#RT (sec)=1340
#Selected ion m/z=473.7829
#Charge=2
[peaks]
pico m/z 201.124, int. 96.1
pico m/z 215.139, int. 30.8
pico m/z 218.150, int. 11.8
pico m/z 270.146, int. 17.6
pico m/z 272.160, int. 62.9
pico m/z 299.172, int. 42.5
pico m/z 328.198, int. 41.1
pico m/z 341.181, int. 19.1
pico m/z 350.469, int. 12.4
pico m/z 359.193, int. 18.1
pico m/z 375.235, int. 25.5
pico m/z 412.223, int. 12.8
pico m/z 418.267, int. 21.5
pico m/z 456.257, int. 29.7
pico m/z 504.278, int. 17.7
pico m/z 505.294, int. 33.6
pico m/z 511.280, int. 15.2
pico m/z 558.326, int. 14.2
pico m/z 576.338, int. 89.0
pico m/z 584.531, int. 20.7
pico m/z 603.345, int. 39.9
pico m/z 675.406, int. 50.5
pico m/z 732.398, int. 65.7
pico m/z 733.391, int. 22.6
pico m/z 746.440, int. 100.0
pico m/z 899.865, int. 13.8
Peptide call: SLAVASK[+72.0211]AK
Estimated probability: 0.90
Mods: lactylation on K7
Molecular formula: C41H75N11O14
Precursor error: +1.8 ppm
Matched intensity: 58%
From protein: Rho guanine nucleotide exchange factor 16 (ARHGEF16, Q5VV41)
Peaks accounted for: 201.12 = b2, 218.15 = y2, 272.16 = b3, 341.18 = int. ASK[+72.0211]-H2O, 359.19 = int. ASK[+72.0211], 418.27 = y3, 505.29 = y4, 511.28 = b6-H2O, 558.33 = y5-H2O, 576.34 = y5, 675.41 = y6, 746.44 = y7

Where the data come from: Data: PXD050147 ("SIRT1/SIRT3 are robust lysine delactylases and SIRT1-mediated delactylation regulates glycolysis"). Sample species: Homo sapiens. The sample: strain: HepG2; material: cells; health: hepatoblastoma; genotype: SIRT1 knockout; extract: lysine lactylation peptide enrichment (pan anti-Kla). Enzyme used for proteolysis: trypsin. The instrument was Q Exactive HF, and the fragmentation method was HCD.